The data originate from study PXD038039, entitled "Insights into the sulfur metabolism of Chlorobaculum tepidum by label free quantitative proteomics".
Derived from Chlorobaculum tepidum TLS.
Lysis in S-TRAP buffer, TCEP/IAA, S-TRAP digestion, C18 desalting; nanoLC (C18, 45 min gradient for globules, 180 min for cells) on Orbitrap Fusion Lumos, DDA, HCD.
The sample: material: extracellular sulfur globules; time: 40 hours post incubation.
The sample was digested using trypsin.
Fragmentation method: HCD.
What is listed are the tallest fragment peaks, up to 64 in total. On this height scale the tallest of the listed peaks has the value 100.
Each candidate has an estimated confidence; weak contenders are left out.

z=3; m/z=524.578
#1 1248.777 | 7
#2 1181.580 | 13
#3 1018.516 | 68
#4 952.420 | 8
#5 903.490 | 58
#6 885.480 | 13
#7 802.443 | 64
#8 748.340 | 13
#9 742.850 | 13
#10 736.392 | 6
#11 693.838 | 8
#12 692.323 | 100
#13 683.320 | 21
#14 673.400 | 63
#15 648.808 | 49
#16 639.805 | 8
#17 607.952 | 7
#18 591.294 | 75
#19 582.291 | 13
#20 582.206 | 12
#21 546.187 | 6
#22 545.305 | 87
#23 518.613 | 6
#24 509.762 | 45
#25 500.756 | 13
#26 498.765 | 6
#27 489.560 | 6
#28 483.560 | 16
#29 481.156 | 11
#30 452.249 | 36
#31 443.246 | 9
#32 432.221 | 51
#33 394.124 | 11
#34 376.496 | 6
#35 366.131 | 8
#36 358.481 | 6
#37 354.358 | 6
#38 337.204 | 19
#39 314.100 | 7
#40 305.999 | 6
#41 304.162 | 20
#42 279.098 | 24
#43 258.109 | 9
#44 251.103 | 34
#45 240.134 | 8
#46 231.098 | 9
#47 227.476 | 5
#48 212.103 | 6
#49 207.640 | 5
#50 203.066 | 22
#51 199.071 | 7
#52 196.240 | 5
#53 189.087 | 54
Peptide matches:
* STSDYDTEKLQER - 99%
Mods: none | Matched intensity: 86% | Bond coverage: 11 of 12 | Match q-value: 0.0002 | Protein match: Chaperonin GroEL (groEL, Q8KF02) | Species: Chlorobaculum tepidum | Measured neutral mass: 1570.712 Da
What each peak is:
m/z 189.087: b2+
m/z 203.066: SD internal
m/z 231.098: TE internal
m/z 251.103: DY-CO internal
m/z 258.109: b3-H2O+
m/z 279.098: DY internal
m/z 304.162: y2+
m/z 337.204: y5++
m/z 366.131: SDY internal
m/z 394.124: DYD internal
m/z 432.221: y3+
m/z 443.246: y7-H2O++
m/z 452.249: y7++
m/z 481.156: SDYD internal
m/z 500.756: y8-H2O++
m/z 509.762: y8++
m/z 545.305: y4+
m/z 582.291: y9-H2O++
m/z 591.294: y9++
m/z 639.805: y10-H2O++
m/z 648.808: y10++
m/z 673.400: y5+
m/z 683.320: y11-H2O++
m/z 692.323: y11++
m/z 742.850: y12++
m/z 802.443: y6+
m/z 885.480: y7-H2O+
m/z 903.490: y7+
m/z 1018.516: y8+
m/z 1181.580: y9+